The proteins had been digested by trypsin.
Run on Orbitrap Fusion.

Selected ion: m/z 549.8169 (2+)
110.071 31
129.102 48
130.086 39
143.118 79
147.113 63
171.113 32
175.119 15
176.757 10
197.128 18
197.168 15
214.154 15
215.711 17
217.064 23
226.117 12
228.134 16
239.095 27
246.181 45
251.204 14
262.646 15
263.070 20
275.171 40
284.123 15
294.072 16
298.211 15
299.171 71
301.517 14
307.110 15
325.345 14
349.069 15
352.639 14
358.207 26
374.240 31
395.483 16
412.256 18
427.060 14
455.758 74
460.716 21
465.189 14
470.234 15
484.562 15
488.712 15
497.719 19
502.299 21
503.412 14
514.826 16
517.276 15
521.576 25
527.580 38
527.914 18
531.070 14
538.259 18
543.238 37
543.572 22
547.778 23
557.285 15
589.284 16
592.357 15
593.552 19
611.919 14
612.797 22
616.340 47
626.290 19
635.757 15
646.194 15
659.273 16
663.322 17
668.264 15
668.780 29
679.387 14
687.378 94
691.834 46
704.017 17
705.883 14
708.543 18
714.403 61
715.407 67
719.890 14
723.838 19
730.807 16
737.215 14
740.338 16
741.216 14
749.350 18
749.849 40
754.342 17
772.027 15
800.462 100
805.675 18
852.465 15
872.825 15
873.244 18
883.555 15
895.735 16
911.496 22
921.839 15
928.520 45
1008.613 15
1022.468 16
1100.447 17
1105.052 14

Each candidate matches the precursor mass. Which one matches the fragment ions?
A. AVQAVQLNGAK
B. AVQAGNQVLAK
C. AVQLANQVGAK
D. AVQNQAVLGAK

(C)
Matched b and y ion counts: 7 for A, 5 for B, 11 for C and 6 for D.

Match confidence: 99%
Matched peaks: y1+ at 147.113, y3+ at 275.171, y4+ at 374.240, y5+ at 502.299, y6+ at 616.340, y7+ at 687.378, y8+ at 800.462, y9+ at 928.520, b2+ at 171.113, b3+ at 299.171, b4+ at 412.256, y1-H2O+ at 129.102, y1-NH3+ at 130.086, y9-NH3+ at 911.496, a2+ at 143.118, internal VGA at 228.134